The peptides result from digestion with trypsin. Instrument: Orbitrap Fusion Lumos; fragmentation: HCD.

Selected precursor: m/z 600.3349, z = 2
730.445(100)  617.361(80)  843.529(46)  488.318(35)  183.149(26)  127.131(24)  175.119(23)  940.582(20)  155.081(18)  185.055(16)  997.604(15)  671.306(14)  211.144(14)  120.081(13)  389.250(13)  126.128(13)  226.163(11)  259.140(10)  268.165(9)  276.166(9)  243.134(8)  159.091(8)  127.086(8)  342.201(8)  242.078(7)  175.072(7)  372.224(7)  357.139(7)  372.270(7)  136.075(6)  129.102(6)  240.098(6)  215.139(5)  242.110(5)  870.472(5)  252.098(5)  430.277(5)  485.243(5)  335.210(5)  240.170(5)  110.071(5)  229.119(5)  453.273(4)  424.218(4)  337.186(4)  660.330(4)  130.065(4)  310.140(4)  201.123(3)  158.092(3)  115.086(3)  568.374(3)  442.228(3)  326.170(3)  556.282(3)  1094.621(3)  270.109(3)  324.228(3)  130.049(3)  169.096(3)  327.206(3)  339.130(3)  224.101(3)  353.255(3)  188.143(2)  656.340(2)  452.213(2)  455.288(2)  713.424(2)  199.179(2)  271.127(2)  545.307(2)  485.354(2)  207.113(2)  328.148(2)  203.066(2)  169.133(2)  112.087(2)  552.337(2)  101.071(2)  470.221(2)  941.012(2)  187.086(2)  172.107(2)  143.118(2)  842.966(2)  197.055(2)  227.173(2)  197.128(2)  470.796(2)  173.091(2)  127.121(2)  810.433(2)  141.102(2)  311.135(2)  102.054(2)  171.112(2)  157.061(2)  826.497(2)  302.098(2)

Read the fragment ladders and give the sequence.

Precursor record: m/z 600.3349 | charge 2+ | neutral mass 1198.655 Da.

y series | from C-terminus | start H2O + H+ (19.018):
y1 175.119: +156.101 = R
y2 276.166: +101.047 = T
y3 389.250: +113.084 = L/I
y4 488.318: +99.068 = V
y5 617.361: +129.043 = E
y6 730.445: +113.084 = L/I
y7 843.529: +113.084 = L/I
y8 940.582: +97.053 = P
y9 997.604: +57.022 = G
Beyond the last y ion, up to the whole peptide (MH+): 202.06 = tentatively A + M, or D + S, order unknown

From a start of one proton (1.007), the b ions read from the N-terminal end:
b2 203.066: +202.059 = tentatively A + M, or D + S, order unknown
b4 357.139: +154.073 = tentatively G + P, order unknown
b5 470.221: +113.082 = L/I

Putting the steps together: [gap 202.059]GPLLEVLTR. This is not a full sequence. L = Leu or Ile.

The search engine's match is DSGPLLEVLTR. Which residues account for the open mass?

202.059 = DS (calculated 202.059)
Calculated mass 1198.656 Da; observed 1198.655 Da.

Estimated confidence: confident
Interpreted peaks: 102.054: immonium E; 112.087: immonium R-NH3; 127.086: int. GP-CO; 155.081: int. GP; 158.092: y1-NH3; 175.072: a2; 175.119: y1; 183.149: int. PL-CO; 185.055: b2-H2O; 197.128: int. LT-H2O; 199.179: int. LL-CO; 201.123: int. EV-CO; 203.066: b2; 211.144: int. PL; 215.139: int. LT; 227.173: int. LL; 229.119: int. EV; 242.078: b3-H2O; 243.134: int. LE; 259.140: y2-NH3; 268.165: int. GPL; 276.166: y2; 324.228: int. PLL; 339.130: b4-H2O; 342.201: int. LEV; 357.139: b4; 372.224: y3-NH3; 389.250: y3; 442.228: a5; 452.213: b5-H2O; 453.273: int. PLLE; 455.288: int. LLEV; 470.221: b5; 470.796: y8++; 488.318: y4; 552.337: int. PLLEV; 617.361: y5; 713.424: y6-NH3; 730.445: y6; 826.497: y7-NH3; 843.529: y7; 940.582: y8; 997.604: y9